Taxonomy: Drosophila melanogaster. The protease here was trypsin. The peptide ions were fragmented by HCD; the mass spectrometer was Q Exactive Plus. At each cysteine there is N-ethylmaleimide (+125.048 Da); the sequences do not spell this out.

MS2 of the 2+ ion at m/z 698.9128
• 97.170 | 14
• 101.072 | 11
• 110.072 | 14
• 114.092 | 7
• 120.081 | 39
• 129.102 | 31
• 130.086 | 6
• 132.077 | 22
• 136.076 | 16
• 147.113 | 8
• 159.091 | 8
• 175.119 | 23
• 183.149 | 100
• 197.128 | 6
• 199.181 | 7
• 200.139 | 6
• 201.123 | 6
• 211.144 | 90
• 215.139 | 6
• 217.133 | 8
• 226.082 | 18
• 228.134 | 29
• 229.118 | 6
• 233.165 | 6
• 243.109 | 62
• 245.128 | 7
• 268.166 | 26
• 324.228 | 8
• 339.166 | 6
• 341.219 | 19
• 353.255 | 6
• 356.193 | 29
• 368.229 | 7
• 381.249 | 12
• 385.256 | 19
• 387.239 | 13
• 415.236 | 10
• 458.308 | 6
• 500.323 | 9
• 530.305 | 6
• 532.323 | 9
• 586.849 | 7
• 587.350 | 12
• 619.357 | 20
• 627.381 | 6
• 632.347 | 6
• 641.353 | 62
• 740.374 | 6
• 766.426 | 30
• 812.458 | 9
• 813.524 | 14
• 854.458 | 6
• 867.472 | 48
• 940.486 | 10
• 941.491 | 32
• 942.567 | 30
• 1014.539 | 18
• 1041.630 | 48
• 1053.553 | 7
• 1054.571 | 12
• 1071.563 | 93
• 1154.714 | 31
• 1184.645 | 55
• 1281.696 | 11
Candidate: NQIVELIEIVAR (0.99)
Modified residues: none
Formula: C62H109N17O19
Mass error: +1.8 ppm
Bond coverage: 7 of 11
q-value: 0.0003
From protein: Protein unc-13 homolog 4B (stac, Q9VBY8)
Position in protein: 837-848
Fragment assignments:
101.07 → immonium Q
175.12 → y1
226.08 → b2-NH3
243.11 → b2
339.17 → b3-NH3
341.22 → internal QIV
356.19 → b3
458.31 → y4
587.35 → y5
813.52 → y7
942.57 → y8
1041.63 → y9
1154.71 → y10